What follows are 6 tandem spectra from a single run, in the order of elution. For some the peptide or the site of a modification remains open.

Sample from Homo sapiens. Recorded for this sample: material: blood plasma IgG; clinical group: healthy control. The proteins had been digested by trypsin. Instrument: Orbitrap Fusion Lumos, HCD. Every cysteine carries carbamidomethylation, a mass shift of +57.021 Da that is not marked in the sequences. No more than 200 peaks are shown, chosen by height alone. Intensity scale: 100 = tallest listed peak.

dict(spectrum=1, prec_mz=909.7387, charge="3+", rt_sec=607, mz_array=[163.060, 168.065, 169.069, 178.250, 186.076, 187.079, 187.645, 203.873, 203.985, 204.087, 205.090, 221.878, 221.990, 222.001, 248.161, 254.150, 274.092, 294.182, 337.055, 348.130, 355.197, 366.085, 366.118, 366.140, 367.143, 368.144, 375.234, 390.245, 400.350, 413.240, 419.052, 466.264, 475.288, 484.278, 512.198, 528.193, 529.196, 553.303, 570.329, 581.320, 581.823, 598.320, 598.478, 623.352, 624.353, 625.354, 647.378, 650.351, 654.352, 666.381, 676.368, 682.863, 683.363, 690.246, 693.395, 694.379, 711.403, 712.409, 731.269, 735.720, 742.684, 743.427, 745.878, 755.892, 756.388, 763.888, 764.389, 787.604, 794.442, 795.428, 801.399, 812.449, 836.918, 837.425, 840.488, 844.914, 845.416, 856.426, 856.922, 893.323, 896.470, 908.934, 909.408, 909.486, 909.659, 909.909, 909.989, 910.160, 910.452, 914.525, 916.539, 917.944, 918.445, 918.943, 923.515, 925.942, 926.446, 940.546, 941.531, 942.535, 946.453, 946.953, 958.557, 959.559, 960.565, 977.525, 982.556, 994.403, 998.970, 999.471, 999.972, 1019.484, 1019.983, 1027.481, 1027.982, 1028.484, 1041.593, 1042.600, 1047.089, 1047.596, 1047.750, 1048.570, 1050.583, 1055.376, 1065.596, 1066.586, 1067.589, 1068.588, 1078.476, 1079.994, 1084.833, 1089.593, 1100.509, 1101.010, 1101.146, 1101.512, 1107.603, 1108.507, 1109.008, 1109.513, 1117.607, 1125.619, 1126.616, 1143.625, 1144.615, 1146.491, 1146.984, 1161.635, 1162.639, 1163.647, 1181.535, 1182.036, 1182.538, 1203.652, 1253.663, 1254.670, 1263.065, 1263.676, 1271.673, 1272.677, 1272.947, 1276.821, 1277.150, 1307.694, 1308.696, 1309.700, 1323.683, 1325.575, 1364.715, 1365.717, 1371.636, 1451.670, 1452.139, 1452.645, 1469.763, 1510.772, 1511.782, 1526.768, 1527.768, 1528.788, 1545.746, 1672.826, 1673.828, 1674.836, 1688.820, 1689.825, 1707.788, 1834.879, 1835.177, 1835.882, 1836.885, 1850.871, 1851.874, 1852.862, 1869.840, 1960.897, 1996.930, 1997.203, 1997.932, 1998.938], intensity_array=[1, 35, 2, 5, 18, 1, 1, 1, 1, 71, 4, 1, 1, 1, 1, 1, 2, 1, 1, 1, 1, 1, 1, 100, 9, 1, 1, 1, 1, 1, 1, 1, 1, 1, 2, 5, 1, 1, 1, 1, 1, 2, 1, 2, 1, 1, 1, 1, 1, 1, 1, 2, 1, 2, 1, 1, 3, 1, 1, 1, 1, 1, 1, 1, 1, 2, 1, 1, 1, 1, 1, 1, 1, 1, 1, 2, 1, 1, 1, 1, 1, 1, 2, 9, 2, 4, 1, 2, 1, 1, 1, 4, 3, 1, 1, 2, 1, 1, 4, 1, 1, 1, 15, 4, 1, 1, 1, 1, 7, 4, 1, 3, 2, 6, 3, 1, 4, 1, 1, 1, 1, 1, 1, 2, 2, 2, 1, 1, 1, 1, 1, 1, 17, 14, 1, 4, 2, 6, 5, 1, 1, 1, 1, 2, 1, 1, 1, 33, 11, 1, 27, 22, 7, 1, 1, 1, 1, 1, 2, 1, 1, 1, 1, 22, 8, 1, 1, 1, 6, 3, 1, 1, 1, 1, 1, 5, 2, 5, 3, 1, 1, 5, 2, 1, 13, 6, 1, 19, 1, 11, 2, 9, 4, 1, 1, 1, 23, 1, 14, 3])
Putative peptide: TPLTAN(+1768.64)ITK [0.90]
Precursor mass error: +1.9 ppm
Fragment ions:
- HexNAc-2H2O, 168.065
- HexNAc-2H2O isotope, 169.069
- HexNAc-H2O, 186.076
- HexNAc-H2O isotope, 187.079
- HexNAc, 204.087
- HexNAc isotope, 205.090
- HexHexNAc, 366.140
- HexHexNAc isotope, 367.143
- HexHexNAc 2nd isotope, 368.144
- b4, 413.240
- HexHexNAcFuc, 512.198
- Hex2HexNAc, 528.193
- Hex2HexNAc isotope, 529.196
- a6, 570.329
- Y1++, 581.320
- Y1++ isotope, 581.823
- b6, 598.320
- Y2++, 682.863
- Y2++ isotope, 683.363
- b7, 711.403
- b7 isotope, 712.409
- Y3++, 763.888
- Y3++ isotope, 764.389
- Y4++, 844.914
- Y4++ isotope, 845.416
- Y5++, 925.942
- Y5++ isotope, 926.446
- Y0, 958.557
- Y0 isotope, 959.559
- Y0 2nd isotope, 960.565
- Y1, 1161.635
- Y1 isotope, 1162.639
- Y1 2nd isotope, 1163.647
- Y1+Fuc, 1307.694
- Y1+Fuc isotope, 1308.696
- Y1+Fuc 2nd isotope, 1309.700
- Y2, 1364.715
- Y2 isotope, 1365.717
- Y2+Fuc, 1510.772
- Y2+Fuc isotope, 1511.782
- Y3, 1526.768
- Y3 isotope, 1527.768
- Y4, 1688.820
- Y4 isotope, 1689.825
- Y5, 1850.871
- Y5 isotope, 1851.874
- Y5 2nd isotope, 1852.862

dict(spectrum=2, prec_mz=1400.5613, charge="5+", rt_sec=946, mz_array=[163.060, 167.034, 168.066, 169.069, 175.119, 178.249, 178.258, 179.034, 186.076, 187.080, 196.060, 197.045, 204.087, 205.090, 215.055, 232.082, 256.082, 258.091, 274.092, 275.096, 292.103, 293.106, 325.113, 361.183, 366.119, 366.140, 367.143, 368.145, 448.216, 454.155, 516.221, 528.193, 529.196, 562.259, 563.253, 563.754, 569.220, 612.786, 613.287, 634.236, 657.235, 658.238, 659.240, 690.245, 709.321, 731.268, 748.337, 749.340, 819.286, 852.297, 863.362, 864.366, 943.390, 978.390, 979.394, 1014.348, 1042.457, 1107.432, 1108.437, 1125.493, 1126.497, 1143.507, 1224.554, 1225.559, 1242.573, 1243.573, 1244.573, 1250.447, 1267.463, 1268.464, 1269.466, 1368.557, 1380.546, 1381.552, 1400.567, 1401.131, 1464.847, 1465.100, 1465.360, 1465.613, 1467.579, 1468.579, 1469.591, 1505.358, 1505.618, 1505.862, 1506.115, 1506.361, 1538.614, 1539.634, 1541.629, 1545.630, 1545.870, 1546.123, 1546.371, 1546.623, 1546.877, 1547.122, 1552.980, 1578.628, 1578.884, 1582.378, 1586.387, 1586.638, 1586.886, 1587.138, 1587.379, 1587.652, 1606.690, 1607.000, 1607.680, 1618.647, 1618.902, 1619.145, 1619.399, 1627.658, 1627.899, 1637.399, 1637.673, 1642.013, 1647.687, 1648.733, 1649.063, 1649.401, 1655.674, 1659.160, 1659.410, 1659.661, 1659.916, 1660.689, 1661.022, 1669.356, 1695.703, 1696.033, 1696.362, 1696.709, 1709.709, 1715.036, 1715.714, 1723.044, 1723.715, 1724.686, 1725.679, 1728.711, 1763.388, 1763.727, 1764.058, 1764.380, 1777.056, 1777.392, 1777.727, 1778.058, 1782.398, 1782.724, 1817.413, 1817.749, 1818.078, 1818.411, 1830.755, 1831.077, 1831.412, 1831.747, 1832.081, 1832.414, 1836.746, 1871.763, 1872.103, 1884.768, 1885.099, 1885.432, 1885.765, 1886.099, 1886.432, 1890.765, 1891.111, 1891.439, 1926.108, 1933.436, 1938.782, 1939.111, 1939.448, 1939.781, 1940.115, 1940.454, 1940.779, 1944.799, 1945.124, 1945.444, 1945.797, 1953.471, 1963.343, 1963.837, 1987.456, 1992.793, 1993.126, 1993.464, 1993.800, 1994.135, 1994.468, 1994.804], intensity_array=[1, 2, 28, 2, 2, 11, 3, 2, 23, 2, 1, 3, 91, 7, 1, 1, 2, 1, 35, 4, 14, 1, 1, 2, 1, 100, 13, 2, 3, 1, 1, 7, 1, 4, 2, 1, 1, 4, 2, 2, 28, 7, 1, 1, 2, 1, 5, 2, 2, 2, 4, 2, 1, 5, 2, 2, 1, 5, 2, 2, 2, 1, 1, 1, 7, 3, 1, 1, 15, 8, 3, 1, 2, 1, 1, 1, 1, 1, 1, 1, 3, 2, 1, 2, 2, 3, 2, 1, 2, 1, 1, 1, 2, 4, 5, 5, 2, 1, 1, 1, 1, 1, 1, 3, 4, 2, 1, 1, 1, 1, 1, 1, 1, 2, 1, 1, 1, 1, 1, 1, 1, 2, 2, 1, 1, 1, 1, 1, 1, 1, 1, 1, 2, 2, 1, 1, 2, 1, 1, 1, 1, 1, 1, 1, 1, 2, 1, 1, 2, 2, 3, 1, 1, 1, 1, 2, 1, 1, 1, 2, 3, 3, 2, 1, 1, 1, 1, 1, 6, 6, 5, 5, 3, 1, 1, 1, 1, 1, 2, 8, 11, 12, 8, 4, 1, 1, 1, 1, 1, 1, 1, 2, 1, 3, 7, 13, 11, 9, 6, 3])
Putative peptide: no confident match

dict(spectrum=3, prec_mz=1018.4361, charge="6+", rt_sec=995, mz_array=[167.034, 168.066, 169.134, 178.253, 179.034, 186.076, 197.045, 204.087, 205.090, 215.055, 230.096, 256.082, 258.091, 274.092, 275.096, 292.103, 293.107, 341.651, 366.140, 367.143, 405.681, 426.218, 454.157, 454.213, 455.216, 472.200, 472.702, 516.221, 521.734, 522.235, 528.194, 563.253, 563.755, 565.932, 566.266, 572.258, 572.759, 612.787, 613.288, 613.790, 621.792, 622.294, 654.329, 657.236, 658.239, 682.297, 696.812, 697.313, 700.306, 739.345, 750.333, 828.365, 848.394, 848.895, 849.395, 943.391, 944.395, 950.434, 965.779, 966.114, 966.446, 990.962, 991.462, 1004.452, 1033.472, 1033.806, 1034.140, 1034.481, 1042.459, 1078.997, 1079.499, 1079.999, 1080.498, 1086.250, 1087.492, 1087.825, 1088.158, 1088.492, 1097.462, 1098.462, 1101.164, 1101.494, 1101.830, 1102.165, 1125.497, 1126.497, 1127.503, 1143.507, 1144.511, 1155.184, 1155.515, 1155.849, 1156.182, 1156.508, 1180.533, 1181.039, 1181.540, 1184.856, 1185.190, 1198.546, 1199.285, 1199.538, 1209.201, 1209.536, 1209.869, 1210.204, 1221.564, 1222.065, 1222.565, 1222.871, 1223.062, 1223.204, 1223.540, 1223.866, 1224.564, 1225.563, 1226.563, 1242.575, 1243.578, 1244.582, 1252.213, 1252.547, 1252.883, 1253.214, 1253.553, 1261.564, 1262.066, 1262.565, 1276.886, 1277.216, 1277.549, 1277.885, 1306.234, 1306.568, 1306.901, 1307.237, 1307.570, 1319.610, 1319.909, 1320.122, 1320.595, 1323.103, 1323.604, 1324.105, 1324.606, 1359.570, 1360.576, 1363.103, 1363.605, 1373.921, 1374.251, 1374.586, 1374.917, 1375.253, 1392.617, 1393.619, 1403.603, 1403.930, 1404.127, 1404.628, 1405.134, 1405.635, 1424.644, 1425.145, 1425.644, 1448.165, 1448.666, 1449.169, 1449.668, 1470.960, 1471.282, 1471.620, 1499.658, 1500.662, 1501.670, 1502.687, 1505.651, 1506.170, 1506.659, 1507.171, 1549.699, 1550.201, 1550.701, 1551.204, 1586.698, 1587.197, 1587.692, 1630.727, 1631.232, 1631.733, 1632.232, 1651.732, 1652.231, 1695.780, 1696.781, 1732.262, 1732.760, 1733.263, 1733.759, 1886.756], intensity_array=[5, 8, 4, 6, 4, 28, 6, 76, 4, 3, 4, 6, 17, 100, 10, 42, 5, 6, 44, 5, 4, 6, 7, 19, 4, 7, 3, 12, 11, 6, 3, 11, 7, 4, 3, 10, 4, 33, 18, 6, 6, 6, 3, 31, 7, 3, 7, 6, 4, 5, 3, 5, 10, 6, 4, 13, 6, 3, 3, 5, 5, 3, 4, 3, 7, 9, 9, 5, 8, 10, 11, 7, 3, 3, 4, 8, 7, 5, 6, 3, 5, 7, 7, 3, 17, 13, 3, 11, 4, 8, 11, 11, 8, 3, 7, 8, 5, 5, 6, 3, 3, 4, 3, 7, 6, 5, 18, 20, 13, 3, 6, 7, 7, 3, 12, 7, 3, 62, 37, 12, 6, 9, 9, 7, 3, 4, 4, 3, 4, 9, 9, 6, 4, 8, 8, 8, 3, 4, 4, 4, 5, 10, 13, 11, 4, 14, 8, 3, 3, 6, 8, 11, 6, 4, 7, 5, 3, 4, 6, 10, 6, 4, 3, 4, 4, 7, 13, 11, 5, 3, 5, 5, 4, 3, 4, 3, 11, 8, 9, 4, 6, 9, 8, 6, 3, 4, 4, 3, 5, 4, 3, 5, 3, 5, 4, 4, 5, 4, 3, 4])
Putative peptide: no peptide assigned

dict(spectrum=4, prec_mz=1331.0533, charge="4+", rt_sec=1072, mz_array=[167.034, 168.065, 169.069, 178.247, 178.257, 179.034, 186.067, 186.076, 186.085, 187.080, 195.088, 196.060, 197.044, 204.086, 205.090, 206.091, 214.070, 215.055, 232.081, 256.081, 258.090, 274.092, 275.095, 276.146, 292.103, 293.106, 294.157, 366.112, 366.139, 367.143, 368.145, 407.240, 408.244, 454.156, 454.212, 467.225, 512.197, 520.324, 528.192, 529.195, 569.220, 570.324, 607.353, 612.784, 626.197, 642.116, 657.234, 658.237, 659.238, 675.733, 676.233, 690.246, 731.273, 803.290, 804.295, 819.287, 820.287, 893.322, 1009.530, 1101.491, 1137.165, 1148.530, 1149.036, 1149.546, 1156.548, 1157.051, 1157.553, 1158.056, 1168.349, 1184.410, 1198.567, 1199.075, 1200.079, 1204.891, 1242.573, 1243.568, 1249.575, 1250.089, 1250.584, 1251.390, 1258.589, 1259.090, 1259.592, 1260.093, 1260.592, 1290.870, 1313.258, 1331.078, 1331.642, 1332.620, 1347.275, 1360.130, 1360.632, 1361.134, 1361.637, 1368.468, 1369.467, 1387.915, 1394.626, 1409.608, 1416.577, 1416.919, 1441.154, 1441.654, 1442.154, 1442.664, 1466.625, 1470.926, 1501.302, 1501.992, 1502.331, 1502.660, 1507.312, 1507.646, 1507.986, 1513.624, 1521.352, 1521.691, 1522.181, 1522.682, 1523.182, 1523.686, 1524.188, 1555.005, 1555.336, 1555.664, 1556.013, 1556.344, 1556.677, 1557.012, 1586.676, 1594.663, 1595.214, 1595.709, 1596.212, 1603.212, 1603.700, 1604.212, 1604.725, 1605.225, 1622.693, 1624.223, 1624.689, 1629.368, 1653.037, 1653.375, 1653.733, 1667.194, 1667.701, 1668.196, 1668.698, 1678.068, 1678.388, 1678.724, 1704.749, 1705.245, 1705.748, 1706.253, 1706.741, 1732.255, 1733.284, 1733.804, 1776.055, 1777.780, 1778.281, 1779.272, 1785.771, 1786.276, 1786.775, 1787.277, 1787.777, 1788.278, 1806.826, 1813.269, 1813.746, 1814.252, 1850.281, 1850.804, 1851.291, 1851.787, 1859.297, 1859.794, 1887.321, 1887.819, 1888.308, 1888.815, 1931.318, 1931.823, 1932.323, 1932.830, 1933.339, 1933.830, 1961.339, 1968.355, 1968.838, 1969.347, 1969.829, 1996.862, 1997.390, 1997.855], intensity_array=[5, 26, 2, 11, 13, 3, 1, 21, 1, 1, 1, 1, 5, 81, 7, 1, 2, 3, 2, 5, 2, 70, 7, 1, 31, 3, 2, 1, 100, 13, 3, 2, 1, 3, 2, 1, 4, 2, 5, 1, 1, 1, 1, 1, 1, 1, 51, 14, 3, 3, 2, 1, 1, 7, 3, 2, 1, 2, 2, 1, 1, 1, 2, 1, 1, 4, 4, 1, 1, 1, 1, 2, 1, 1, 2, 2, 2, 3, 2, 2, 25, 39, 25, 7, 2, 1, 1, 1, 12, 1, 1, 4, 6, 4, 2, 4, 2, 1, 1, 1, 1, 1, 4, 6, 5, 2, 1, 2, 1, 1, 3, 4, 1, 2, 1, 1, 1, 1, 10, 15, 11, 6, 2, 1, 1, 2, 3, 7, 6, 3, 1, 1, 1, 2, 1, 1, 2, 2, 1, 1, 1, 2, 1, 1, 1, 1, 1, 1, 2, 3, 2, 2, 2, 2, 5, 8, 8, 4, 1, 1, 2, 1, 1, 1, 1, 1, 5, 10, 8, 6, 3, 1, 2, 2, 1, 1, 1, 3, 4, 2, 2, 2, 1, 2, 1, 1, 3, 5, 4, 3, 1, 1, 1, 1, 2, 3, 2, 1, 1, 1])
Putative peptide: HGVIISSTVDTYEN(+3007.06)GSSVEYR selected as M+1 [0.90]
Protein match: Coagulation factor XIII B chain (F13B, P05160)
Protein's organism: Homo sapiens
Fragment ions:
- HexNAc-2H2O, 168.065
- HexNAc-2H2O isotope, 169.069
- HexNAc-H2O, 186.076
- HexNAc-H2O isotope, 187.080
- b2, 195.088
- HexNAc, 204.086
- HexNAc isotope, 205.090
- HexNAc 2nd isotope, 206.091
- NeuAc-H2O, 274.092
- NeuAc-H2O isotope, 275.095
- b3-H2O, 276.146
- NeuAc, 292.103
- NeuAc isotope, 293.106
- b3, 294.157
- HexHexNAc, 366.139
- HexHexNAc isotope, 367.143
- HexHexNAc 2nd isotope, 368.145
- b4, 407.240
- b4 isotope, 408.244
- y3, 467.225
- HexHexNAcFuc, 512.197
- b5, 520.324
- Hex2HexNAc, 528.192
- Hex2HexNAc isotope, 529.195
- HexHexNAcNeuAc, 657.234
- HexHexNAcNeuAc isotope, 658.237
- HexHexNAcNeuAc 2nd isotope, 659.238
- b10, 1009.530
- Y0++, 1157.051
- Y0++ isotope, 1157.553
- Y0++ 2nd isotope, 1158.056
- Y1++, 1258.589
- Y1++ isotope, 1259.090
- Y1++ 2nd isotope, 1259.592
- Y1++ 3rd isotope, 1260.093
- Y2++, 1360.130
- Y2++ isotope, 1360.632
- Y2++ 2nd isotope, 1361.134
- Y2++ 3rd isotope, 1361.637
- Y3++, 1441.154
- Y3++ isotope, 1441.654
- Y3++ 2nd isotope, 1442.154
- Y3++ 3rd isotope, 1442.664
- Y4++, 1522.181
- Y4++ isotope, 1522.682
- Y4++ 2nd isotope, 1523.182
- Y4++ 3rd isotope, 1523.686

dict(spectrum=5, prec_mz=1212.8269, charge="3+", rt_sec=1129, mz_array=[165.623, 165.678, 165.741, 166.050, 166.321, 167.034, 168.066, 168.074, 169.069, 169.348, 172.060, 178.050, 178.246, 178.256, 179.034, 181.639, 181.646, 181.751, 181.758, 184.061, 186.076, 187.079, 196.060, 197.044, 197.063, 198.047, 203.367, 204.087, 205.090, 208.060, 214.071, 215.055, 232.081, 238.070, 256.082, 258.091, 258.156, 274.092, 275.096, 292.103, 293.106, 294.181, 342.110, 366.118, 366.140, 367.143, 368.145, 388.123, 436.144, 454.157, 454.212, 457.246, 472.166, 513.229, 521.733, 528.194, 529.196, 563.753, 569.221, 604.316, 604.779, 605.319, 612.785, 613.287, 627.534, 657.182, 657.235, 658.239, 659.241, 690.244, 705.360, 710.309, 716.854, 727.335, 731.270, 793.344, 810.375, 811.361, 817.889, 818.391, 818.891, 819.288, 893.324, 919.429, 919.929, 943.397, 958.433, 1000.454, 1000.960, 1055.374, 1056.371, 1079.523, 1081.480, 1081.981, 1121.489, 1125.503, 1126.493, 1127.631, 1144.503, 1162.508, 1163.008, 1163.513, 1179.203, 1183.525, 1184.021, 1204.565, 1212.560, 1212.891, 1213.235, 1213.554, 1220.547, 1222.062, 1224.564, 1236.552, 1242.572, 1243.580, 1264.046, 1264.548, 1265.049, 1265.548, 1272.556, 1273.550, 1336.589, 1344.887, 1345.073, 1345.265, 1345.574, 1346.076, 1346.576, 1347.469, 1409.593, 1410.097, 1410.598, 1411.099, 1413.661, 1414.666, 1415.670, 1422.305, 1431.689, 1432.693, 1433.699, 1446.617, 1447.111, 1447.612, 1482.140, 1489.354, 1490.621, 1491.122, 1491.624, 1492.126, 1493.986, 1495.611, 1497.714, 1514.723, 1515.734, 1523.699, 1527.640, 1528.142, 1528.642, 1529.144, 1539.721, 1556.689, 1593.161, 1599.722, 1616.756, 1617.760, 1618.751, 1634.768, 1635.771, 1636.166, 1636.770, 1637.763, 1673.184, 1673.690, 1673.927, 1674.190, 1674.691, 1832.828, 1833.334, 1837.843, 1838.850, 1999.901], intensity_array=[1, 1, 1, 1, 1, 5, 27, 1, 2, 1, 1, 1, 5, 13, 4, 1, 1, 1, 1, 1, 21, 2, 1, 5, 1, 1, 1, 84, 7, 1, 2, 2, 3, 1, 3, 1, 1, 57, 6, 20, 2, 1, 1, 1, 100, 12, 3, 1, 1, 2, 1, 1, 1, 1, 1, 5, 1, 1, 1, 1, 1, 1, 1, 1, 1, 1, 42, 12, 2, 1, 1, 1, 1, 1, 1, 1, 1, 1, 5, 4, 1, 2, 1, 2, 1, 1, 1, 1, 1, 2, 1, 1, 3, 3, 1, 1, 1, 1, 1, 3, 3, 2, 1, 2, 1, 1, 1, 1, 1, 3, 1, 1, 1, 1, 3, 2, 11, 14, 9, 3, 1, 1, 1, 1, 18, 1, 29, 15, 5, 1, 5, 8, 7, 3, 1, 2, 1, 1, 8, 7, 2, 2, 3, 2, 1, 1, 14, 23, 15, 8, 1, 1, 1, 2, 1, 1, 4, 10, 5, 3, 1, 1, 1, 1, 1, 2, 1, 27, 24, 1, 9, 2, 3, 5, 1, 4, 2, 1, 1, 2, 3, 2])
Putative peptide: no confident match

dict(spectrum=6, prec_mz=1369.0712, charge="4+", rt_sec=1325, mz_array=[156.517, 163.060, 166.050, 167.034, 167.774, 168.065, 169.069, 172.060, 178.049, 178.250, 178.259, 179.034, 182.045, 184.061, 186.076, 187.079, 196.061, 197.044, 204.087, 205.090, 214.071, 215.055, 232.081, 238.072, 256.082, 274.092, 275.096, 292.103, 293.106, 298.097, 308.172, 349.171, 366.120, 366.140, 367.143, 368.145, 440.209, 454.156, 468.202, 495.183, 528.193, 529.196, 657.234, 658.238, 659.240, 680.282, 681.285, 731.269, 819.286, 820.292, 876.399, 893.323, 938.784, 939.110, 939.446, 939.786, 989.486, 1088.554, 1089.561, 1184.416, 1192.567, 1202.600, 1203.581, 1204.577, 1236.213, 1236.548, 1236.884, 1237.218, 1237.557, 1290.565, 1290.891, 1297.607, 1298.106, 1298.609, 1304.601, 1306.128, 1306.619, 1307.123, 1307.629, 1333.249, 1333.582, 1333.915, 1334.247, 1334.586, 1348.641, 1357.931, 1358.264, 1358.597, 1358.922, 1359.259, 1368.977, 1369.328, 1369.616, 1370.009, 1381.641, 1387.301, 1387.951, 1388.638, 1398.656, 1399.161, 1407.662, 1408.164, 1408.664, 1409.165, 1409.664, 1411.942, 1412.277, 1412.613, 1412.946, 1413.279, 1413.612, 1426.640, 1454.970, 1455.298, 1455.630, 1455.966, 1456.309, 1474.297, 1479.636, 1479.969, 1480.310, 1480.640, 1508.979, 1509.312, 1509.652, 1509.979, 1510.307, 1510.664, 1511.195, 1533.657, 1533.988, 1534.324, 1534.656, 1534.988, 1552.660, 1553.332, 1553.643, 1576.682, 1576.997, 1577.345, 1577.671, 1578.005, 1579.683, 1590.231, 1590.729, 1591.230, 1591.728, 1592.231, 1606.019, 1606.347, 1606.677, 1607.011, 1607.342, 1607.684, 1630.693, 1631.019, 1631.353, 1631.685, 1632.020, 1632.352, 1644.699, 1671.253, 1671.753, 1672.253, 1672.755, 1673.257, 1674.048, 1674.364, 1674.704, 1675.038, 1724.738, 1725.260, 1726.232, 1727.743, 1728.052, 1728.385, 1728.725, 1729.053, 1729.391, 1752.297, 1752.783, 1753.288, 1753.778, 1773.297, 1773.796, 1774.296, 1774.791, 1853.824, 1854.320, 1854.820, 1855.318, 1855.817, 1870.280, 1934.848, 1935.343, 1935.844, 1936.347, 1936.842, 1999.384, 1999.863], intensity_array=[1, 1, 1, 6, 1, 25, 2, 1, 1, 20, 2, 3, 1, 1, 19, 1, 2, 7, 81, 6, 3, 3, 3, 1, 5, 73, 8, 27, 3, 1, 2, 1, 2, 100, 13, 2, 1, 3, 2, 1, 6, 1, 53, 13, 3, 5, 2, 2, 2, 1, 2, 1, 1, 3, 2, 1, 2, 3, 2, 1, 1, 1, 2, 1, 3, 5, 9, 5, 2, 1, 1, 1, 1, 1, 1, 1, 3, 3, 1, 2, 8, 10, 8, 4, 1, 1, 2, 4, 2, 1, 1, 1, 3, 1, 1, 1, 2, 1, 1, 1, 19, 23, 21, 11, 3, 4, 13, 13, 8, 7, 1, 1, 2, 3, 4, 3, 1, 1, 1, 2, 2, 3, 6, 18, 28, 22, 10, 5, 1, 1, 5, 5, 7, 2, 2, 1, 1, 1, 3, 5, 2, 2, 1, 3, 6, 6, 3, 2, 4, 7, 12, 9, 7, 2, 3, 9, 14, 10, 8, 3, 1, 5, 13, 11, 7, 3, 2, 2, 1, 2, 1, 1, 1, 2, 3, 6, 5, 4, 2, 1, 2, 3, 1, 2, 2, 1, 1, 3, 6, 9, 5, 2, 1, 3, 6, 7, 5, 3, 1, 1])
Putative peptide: LGHCPDPVLVNGEFSSSGPVN(+2861.00)VSDK selected as M+1 [0.90]
Protein match: C4b-binding protein beta chain (C4BPB, P20851)
Protein's organism: Homo sapiens
Fragment ions:
- HexNAc-2H2O, 168.065
- HexNAc-2H2O isotope, 169.069
- HexNAc-H2O, 186.076
- HexNAc-H2O isotope, 187.079
- HexNAc, 204.087
- HexNAc isotope, 205.090
- NeuAc-H2O, 274.092
- NeuAc-H2O isotope, 275.096
- NeuAc, 292.103
- NeuAc isotope, 293.106
- internal HC, 298.097
- b3, 308.172
- HexHexNAc, 366.140
- HexHexNAc isotope, 367.143
- HexHexNAc 2nd isotope, 368.145
- a4, 440.209
- b4, 468.202
- Hex2HexNAc, 528.193
- Hex2HexNAc isotope, 529.196
- HexHexNAcNeuAc, 657.234
- HexHexNAcNeuAc isotope, 658.238
- HexHexNAcNeuAc 2nd isotope, 659.240
- b6, 680.282
- b6 isotope, 681.285
- b8, 876.399
- Y1+++, 938.784
- b9, 989.486
- b10, 1088.554
- b10 isotope, 1089.561
- Y0++, 1306.128
- Y0++ isotope, 1306.619
- Y0++ 2nd isotope, 1307.123
- Y0++ 3rd isotope, 1307.629
- Y1++, 1407.662
- Y1++ isotope, 1408.164
- Y1++ 2nd isotope, 1408.664
- Y1++ 3rd isotope, 1409.165
- Y3++, 1590.231
- Y3++ isotope, 1590.729
- Y3++ 2nd isotope, 1591.230
- Y3++ 3rd isotope, 1591.728
- Y4++, 1671.253
- Y4++ isotope, 1671.753
- Y4++ 2nd isotope, 1672.253
- Y4++ 3rd isotope, 1672.755